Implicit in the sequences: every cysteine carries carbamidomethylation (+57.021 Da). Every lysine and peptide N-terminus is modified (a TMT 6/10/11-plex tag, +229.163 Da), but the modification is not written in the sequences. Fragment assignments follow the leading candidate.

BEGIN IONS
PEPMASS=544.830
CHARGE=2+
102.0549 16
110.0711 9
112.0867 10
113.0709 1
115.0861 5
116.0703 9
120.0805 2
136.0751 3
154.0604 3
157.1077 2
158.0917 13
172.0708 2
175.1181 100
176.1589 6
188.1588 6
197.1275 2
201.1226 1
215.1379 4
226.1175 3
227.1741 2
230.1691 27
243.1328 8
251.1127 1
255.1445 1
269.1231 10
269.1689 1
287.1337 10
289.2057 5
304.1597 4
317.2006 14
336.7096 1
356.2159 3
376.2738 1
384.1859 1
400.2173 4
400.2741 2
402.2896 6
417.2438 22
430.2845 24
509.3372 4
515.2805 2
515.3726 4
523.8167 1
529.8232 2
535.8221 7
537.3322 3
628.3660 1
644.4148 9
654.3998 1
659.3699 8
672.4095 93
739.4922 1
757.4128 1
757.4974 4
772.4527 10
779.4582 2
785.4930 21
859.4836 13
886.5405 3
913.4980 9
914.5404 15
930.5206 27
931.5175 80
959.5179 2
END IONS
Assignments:
y1 175.1181
y2 304.1597
y3 417.2438
y5 659.3699
y6 772.4527
b1 317.2006
b2 430.2845
b4 672.4095
b5 785.4930
b6 914.5404
y1-18 157.1077
y1-17 158.0917
y2-17 287.1337
y3-17 400.2173
b4-18 654.3998
a1 289.2057
a2 402.2896
a3 515.3726
a4 644.4148
a5 757.4974
a6 886.5405
parent-18^2 535.8221
internal LE-28 215.1379
internal LL 227.1741
internal LE 243.1328
internal LLE 356.2159
imm E 102.0549
imm R-17 112.0867
intact tag 230.1691
Proposed sequence: SLLEIER (80%) or SLIELER (10%)
Mass alone cannot separate the I and L versions.
Measured neutral mass: 1087.645 Da

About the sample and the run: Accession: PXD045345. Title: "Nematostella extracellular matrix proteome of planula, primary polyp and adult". The biological source of the sample is Nematostella vectensis. Sample conditions: material: decellularized mesoglea (extracellular matrix). Peptides were generated by digestion with trypsin. Data acquired on Q Exactive.